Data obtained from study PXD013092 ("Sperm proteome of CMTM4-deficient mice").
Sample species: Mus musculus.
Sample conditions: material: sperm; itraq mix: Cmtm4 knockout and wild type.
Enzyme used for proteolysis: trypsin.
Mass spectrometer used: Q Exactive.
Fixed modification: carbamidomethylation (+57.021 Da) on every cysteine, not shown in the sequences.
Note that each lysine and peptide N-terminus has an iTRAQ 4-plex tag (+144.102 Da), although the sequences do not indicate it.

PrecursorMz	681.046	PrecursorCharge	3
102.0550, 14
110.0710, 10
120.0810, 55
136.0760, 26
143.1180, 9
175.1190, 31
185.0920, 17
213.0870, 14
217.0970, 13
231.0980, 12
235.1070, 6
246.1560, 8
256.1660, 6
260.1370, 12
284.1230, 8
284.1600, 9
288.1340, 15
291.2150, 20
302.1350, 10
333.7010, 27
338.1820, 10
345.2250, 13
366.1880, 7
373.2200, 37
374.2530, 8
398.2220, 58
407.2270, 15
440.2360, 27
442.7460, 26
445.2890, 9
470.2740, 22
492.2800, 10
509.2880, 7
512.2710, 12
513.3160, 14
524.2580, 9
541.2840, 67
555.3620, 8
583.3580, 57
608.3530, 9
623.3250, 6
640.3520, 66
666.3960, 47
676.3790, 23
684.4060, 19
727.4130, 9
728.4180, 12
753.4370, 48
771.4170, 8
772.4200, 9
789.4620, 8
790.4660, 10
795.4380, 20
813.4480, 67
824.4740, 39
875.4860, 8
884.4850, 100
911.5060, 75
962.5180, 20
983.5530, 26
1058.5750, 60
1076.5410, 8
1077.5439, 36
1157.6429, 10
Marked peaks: 102.0550 imm E, 110.0710 imm H, 120.0810 imm F, 175.1190 y1, 213.0870 internal-TE-H2O, 217.0970 internal-FS-H2O, 231.0980 internal-TE, 235.1070 internal-FS, 246.1560 y2, 260.1370 b1, 284.1230 internal-TEA-H2O, 302.1350 internal-TEA, 345.2250 a2, 366.1880 y3-NH3, 373.2200 b2, 440.2360 y4, 470.2740 b3, 512.2710 internal-PITEA, 524.2580 y5-NH3, 541.2840 y5, 555.3620 a4, 583.3580 b4, 623.3250 y6-NH3, 640.3520 y6, 666.3960 b5-H2O, 684.4060 b5, 753.4370 y7, 795.4380 b6-H2O, 813.4480 b6, 824.4740 y8, 884.4850 b7, 911.5060 y9, 983.5530 b8, 1058.5750 y10, 1157.6429 y11
First choice: DLPITEAVFSALVTGHAR 99%
Modifications: only the fixed ones | Theoretical neutral mass: 2040.1126 Da | Intensity explained: 70% | Bond coverage: 16 of 17 | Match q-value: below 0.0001 | Protein: Leucine-rich PPR motif-containing protein, mitochondrial (Lrpprc, Q6PB66) | Measured neutral mass: 2040.116 Da | Order not shown by the fragments: G15-H16